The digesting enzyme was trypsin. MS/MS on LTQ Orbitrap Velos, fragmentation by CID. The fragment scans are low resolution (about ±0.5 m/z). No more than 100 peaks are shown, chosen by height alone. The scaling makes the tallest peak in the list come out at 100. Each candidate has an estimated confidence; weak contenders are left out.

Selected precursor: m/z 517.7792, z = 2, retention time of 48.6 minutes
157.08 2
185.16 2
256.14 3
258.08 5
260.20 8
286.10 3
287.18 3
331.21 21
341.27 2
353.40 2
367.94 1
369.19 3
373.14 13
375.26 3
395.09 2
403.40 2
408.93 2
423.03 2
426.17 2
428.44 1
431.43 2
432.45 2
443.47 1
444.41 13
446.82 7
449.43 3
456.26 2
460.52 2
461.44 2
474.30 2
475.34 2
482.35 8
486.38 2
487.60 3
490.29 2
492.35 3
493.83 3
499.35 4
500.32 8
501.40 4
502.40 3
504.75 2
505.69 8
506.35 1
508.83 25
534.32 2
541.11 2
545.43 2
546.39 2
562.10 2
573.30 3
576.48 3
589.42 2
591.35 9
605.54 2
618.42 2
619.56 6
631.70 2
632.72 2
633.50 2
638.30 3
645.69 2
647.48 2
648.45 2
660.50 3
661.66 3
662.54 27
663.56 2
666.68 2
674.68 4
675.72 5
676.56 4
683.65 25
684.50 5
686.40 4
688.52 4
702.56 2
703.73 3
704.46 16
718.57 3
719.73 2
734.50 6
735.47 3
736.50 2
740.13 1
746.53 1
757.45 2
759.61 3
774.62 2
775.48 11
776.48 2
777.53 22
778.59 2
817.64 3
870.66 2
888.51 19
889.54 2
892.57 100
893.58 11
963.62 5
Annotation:
y2	260.20
y3	331.21
y4	444.41
y6	662.54
y7	777.53
y8	892.57
y9	963.62
y9^2+	482.35
b4	373.14
b6	591.35
b7	704.46
b8	775.48
b9	888.51
y7-H2O	759.61
b6-H2O	573.30
b7-H2O	686.40
b8-H2O	757.45
precursor-H2O^2+	508.83
y6 iso1	663.56
b8 iso1	776.48
y7 iso1	778.59
b9 iso1	889.54
y8 iso1	893.58
Best hit: AADDFALALK
Certainty: 0.99
Mods: none; Precursor mass error: -0.5 ppm; Explained intensity: 59%; Bonds covered: 8 of 9; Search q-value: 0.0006